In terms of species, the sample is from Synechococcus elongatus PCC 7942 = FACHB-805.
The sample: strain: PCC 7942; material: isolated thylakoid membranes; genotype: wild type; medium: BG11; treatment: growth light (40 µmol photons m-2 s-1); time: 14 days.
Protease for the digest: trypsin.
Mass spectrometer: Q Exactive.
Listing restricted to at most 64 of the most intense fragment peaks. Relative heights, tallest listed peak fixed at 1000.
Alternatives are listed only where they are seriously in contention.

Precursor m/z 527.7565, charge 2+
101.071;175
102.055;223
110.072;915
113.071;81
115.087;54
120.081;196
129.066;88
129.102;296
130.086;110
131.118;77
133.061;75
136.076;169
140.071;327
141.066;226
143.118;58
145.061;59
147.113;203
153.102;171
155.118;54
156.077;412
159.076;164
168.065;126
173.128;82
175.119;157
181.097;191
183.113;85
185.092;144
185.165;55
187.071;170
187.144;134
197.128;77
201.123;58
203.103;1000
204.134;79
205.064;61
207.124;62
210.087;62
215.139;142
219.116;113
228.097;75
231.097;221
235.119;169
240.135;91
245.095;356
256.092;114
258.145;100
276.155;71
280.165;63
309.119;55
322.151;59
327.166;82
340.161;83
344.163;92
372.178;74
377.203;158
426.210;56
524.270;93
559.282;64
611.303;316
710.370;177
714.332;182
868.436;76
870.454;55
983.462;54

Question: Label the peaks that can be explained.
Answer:
147.113	y(1)
276.155	y(2)
377.203	y(3)
524.270	y(4)
611.303	y(5)
710.370	y(6)
868.436	y(8)
983.462	y(9)
187.071	b(2)
129.102	y(1)-H2O
130.086	y(1)-NH3
258.145	y(2)-H2O
426.210	y(8)-NH3 2+
159.076	a(2)
102.055	immonium E
120.081	immonium F

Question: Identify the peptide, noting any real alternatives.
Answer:
1) ADGTVSFTEK (almost certain, 99%)